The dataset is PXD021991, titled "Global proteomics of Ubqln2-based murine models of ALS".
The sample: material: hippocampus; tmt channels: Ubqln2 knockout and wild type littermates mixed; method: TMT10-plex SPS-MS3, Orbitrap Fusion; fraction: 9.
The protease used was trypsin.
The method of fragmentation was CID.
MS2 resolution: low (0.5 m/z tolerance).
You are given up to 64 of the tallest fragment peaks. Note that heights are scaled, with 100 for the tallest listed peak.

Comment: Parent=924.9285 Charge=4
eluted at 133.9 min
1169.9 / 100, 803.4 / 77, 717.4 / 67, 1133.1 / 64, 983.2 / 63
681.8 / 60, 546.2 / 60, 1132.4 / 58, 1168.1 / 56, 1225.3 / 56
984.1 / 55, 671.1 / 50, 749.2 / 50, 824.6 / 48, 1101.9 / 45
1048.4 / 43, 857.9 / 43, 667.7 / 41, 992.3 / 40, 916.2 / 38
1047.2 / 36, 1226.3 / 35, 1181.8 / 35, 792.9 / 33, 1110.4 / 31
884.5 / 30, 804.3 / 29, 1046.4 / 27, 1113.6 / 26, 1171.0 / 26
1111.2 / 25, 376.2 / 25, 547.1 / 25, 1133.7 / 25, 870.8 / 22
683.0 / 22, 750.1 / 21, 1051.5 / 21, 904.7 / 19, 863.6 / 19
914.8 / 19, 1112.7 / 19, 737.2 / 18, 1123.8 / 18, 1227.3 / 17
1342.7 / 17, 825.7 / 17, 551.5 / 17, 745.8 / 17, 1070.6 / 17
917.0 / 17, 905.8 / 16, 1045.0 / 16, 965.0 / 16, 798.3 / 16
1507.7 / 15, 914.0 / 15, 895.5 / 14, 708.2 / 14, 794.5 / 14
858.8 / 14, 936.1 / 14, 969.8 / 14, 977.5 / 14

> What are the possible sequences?
[TMT6plex]-QEFDTMEDHAGDYTLLQDQEGDMDHGLK[TMT6plex] - 99%

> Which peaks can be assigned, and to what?
376.2 = y1, 546.2 = y3, 547.1 = y3 13C, 551.5 = y8++, 681.8 = b9++, 717.4 = b10++, 745.8 = b11++, 749.2 = b4, 750.1 = b4 13C, 798.3 = y5, 803.4 = b12++, 824.6 = y20+++, 857.9 = y13++, 914.8 = y14++, 965.0 = y15++, 992.3 = b15++, 1046.4 = y16++, 1048.4 = b16++, 1110.4 = b7, 1111.2 = b7 13C, 1112.7 = b17++, 1132.4 = y18++, 1168.1 = y19++, 1169.9 = b18++, 1225.3 = b8, 1226.3 = b8 13C, 1507.7 = b24++

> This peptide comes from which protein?
Microtubule-associated protein tau (Mapt, P10637, Mus musculus), residues 6 to 33.